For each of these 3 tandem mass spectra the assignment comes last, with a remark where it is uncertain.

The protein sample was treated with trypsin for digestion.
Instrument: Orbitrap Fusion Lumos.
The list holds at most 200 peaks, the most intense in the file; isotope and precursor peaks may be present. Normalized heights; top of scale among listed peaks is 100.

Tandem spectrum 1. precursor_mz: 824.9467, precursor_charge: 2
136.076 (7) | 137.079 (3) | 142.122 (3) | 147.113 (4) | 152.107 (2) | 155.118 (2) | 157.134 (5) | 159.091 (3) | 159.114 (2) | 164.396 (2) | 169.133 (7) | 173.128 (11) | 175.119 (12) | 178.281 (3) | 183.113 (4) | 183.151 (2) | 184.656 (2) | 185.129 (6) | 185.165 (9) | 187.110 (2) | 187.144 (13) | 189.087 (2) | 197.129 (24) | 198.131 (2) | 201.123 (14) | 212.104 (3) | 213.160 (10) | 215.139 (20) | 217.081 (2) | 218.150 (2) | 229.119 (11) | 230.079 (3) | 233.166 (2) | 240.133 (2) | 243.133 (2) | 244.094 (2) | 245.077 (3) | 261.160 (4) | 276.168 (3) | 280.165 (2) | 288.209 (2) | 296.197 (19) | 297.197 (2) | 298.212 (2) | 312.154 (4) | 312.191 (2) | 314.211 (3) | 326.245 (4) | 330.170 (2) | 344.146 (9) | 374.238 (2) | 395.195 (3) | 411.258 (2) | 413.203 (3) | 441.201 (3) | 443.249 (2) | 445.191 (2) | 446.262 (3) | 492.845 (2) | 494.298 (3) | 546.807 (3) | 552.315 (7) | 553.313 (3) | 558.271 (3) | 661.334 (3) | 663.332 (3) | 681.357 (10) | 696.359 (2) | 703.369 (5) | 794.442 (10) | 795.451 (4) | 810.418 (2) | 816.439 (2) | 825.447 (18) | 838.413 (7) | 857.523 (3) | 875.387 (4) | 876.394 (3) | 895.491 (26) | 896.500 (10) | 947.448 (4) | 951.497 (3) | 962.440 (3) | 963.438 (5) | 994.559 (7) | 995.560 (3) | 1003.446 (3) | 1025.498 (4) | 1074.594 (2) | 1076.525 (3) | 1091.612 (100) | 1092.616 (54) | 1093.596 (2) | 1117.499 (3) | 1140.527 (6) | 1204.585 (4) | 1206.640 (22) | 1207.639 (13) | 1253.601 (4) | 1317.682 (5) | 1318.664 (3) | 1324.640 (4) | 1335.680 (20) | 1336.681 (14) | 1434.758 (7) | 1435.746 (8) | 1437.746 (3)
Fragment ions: 175.119 = y1 +R, 276.168 = y2 +T, 552.315 = y4 +YI, 794.442 = y6 +VE(me), 895.491 = y7 +T, 994.559 = y8 +V, 1091.612 = y9 +P, 1206.640 = y10 +D, 1335.680 = y11 +E, 1434.758 = y12 +V, 215.139 = b2 +LT, 314.211 = b3 +V, 443.249 = b4 +E, 1074.594 = y9-NH3, 1317.682 = y11-H2O, 1318.664 = y11-NH3, 197.129 = b2-H2O, 296.197 = b3-H2O, 187.144 = a2, 816.439 = precursor-NH3++, 173.128 = internal TV-CO, 183.113 = internal TV-H2O, 201.123 = internal TV, 217.081 = internal ED-CO, 229.119 = internal VE, 243.133 = internal VE(me), 245.077 = internal ED, 312.154 = internal DPV, 344.146 = internal VED, 413.203 = internal DPVT, 441.201 = internal VEDP, 445.191 = internal TVED, 703.369 = internal PVTVE(me)Y, 136.076 = immonium Y, 198.131 = b2-H2O iso1, 297.197 = b3-H2O iso1, 553.313 = y4 iso1, 795.451 = y6 iso1, 896.500 = y7 iso1, 995.560 = y8 iso1, 1092.616 = y9 iso1, 1207.639 = y10 iso1, 1336.681 = y11 iso1
Call: LTVEDPVTVE(me)YITR, about even, 40%

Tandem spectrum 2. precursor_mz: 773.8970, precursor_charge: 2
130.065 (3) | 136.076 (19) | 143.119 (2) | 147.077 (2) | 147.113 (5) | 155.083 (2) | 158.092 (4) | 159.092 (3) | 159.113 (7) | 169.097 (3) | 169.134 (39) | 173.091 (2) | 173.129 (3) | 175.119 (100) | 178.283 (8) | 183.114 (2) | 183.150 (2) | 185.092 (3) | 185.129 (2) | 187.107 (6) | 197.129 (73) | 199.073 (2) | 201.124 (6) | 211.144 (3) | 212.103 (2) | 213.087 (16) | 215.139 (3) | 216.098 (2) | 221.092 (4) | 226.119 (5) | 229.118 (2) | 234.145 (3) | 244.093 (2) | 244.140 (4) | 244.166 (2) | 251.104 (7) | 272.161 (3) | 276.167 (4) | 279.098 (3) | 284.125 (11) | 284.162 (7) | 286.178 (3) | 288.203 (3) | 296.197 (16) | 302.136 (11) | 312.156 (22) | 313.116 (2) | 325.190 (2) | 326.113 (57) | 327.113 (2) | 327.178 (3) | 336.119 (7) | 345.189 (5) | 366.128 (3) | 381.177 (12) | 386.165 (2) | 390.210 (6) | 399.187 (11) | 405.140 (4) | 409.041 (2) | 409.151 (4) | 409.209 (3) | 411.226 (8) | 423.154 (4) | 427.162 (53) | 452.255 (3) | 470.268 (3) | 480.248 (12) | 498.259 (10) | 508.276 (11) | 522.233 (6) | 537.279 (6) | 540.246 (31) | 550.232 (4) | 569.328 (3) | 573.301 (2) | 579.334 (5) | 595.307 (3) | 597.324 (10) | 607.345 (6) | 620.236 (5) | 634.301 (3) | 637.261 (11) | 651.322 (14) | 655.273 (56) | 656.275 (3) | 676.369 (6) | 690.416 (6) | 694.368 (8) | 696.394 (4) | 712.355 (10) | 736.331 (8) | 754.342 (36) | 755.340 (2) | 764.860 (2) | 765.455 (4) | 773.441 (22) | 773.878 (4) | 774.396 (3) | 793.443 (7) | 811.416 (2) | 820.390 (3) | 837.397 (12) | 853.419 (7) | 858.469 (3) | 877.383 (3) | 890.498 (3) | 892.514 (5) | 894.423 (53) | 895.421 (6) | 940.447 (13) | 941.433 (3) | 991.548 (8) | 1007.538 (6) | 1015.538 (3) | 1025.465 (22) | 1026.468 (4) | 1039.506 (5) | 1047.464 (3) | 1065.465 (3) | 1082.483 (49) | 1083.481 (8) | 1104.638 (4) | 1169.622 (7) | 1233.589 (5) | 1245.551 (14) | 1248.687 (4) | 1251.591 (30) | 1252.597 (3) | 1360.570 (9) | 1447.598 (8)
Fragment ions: 175.119 = y1 +R, 326.113 = y2 +C(triox), 427.162 = y3 +T, 540.246 = y4 +L, 655.273 = y5 +D, 754.342 = y6 +V, 940.447 = y8 +SV, 1039.506 = y9 +V, 1251.591 = y11 +PD, 197.129 = b2 +VP, 296.197 = b3 +V, 508.276 = b5 +PD, 607.345 = b6 +V, 793.443 = b8 +SV, 892.514 = b9 +V, 1007.538 = b10 +D, 158.092 = y1-NH3, 409.151 = y3-H2O, 522.233 = y4-H2O, 637.261 = y5-H2O, 736.331 = y6-H2O, 1233.589 = y11-H2O, 676.369 = b7-H2O, 169.134 = a2, 765.455 = a8, 159.113 = internal VS-CO, 169.097 = internal VS-H2O, 185.092 = internal PD-CO, 187.107 = internal VS, 201.124 = internal DL-CO, 213.087 = internal PD, 215.139 = internal LT, 229.118 = internal DL, 284.125 = internal DVS-H2O, 286.178 = internal VSV, 302.136 = internal DVS, 312.156 = internal VPD, 399.187 = internal PDVS, 409.209 = internal PVPD, 411.226 = internal VPDV, 498.259 = internal PDVSV, 595.307 = internal PVPDVS, 597.324 = internal PDVSVV, 656.275 = y5 iso1, 755.340 = y6 iso1, 1252.597 = y11 iso1
Call: VPVPDVSVVDLTC(triox)R, highly likely, 90%
Mods: trioxidation on C13 | Elemental formula: C65H111N17O24S | Calculated mass: 1545.7709 Da

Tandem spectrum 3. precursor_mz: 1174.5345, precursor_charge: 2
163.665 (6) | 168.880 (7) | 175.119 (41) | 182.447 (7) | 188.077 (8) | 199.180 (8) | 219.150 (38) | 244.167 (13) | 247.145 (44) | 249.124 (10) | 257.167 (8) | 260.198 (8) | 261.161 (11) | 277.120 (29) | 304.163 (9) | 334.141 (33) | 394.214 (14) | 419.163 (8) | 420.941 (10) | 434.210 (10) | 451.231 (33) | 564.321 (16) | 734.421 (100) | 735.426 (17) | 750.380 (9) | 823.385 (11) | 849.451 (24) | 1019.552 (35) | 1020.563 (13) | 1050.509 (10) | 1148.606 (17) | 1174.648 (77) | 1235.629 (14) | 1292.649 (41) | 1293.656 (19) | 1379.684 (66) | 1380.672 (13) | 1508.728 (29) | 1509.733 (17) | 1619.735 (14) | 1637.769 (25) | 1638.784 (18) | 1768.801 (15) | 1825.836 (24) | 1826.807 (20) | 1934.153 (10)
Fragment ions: 175.119 = y1 +R, 734.421 = y6, 849.451 = y7 +D, 1019.552 = y9 +GL, 1148.606 = y10 +E, 1235.629 = y11 +S, 1292.649 = y12 +G, 1379.684 = y13 +S, 1508.728 = y14 +E, 1637.769 = y15 +E, 1768.801 = y16 +M, 1825.836 = y17 +G, 247.145 = b2 +FV, 394.214 = b3 +F, 219.150 = a2, 249.124 = internal FE-CO, 261.161 = internal IF, 277.120 = internal FE, 334.141 = internal FEG, 735.426 = y6 iso1, 1020.563 = y9 iso1, 1293.656 = y12 iso1, 1509.733 = y14 iso1, 1638.784 = y15 iso1
Call: FVFEGMEESGSEGLDDLIFAR, highly likely, 90%
Mods: none | Elemental formula: C104H154N24O36S | Calculated mass: 2347.0678 Da | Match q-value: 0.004